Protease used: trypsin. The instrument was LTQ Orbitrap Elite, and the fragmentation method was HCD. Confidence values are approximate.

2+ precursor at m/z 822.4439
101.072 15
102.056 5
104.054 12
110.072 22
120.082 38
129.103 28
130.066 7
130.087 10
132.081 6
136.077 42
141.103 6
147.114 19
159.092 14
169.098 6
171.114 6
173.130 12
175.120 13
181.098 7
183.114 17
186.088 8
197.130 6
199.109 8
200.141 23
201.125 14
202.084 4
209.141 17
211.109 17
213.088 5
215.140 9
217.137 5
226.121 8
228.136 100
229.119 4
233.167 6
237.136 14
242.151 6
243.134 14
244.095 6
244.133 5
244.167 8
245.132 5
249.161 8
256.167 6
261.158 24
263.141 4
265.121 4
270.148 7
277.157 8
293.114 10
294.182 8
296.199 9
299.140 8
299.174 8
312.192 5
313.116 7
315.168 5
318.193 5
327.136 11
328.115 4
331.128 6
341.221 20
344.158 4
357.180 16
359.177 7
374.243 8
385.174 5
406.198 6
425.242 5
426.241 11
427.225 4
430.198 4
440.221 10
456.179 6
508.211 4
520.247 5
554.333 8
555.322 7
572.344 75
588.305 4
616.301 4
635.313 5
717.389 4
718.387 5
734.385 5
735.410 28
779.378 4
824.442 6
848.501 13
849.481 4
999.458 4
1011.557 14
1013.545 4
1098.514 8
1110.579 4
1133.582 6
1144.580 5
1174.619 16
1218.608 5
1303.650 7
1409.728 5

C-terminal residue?
Lysine [K].

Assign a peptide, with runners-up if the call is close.
  INLEYYLYPTINK, 99%

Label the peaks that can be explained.
102.056 imm E, 129.103 y1-H2O, 130.087 y1-NH3, 136.077 imm Y, 147.114 y1, 171.114 int. PT-CO, 181.098 int. PT-H2O, 197.130 int. TI-H2O, 199.109 int. PT, 200.141 a2, 211.109 b2-NH3, 215.140 int. TI, 228.136 b2, 243.134 int. LE, 244.133 y2-NH3, 249.161 int. YL-CO, 261.158 y2, 265.121 int. EY-CO, 277.157 int. YL, 293.114 int. EY, 294.182 int. PTI-H2O, 299.140 int. YY-CO, 312.192 int. PTI, 327.136 int. YY, 341.221 b3, 357.180 int. NLE, 374.243 y3, 406.198 int. LEY, 426.241 int. PTIN, 440.221 int. YYL, 456.179 int. EYY, 520.247 int. NLEY, 554.333 y5-H2O, 555.322 y5-NH3, 572.344 y5, 616.301 b5-NH3, 718.387 y6-NH3, 735.410 y6, 848.501 y7, 1011.557 y8, 1174.619 y9

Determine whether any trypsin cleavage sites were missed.
None.